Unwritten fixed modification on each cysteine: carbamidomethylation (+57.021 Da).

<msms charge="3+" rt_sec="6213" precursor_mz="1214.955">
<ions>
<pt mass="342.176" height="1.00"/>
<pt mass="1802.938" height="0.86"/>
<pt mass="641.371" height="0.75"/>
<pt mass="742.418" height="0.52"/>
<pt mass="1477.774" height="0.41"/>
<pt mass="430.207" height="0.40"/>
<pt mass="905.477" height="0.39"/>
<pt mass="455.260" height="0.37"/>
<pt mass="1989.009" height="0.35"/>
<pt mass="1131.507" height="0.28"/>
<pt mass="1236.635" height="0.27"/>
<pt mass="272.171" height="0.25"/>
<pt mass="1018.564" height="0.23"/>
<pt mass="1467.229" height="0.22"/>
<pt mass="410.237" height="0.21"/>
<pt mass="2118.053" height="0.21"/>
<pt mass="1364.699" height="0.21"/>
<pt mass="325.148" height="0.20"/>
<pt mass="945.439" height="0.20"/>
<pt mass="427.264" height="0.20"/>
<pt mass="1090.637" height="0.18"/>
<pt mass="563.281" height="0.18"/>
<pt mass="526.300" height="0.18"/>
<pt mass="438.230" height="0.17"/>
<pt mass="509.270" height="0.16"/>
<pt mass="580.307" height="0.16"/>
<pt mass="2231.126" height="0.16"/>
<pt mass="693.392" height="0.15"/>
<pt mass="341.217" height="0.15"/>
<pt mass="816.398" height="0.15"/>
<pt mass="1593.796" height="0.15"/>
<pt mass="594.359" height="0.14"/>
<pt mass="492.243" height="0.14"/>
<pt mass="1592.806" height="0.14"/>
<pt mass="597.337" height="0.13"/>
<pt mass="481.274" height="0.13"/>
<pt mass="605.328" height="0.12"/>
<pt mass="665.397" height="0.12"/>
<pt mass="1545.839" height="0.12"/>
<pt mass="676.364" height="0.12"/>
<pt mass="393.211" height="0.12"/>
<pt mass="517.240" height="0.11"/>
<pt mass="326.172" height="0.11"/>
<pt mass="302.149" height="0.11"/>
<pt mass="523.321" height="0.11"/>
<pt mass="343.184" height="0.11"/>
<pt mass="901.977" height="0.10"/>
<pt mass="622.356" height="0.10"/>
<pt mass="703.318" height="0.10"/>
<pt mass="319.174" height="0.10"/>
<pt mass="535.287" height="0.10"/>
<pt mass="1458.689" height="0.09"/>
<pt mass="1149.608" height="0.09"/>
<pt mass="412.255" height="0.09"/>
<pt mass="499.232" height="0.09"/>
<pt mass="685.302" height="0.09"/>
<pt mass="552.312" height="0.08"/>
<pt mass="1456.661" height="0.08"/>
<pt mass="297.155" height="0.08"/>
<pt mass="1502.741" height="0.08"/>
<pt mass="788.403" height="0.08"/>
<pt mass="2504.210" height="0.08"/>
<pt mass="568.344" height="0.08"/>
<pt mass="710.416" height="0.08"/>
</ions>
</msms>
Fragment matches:
272.171 → y2 +PR
641.371 → y6
742.418 → y7 +T
905.477 → y8 +Y
1018.564 → y9 +L
1149.608 → y10 +M
1236.635 → y11 +S
1364.699 → y12 +Q
1477.774 → y13 +I
1592.806 → y14 +D
1802.938 → y16 +PL
901.977 → y16++
1989.009 → y18 +GE
2118.053 → y19 +E
2231.126 → y20 +L
1467.229 → y26++
1502.741 → y27++ +A
342.176 → b3 +LNN
455.260 → b4 +L
568.344 → b5 +L
710.416 → b7 +AA
325.148 → b3-NH3
438.230 → b4-NH3
622.356 → b6-NH3
693.392 → b7-NH3
427.264 → a4
297.155 → internal AAPG
302.149 → internal PGF
326.172 → internal PLD
341.217 → internal NLL
412.255 → internal NLLA
430.207 → internal PGFQ
517.240 → internal PGFQS
703.318 → internal PGFQSW
1593.796 → y14 M+1
Proposed sequence: LNNLLAAPGFQSWLEGEPLDIQSMLYTPSGKPR (prob. 0.99)
Modifications: none
Calculated monoisotopic mass: 3641.8552 Da
Intensity explained: 70%
Backbone bonds with an ion: 19 of 32
Taxon: Nitrospira moscoviensis
Neutral mass: 3641.843 Da

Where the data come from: Sample from Nitrospira moscoviensis. Sample conditions: run type: fraction series; strain: M-1; genome: NZ_CP011801.1; material: cells; medium: NOB mineral salts medium with nitrite; setting: membrane bioreactor, steady state; extract: soluble protein fraction, high pH reversed-phase fractionated; fraction: high pH fraction 8. enzyme=trypsin. MS/MS acquired on Q Exactive.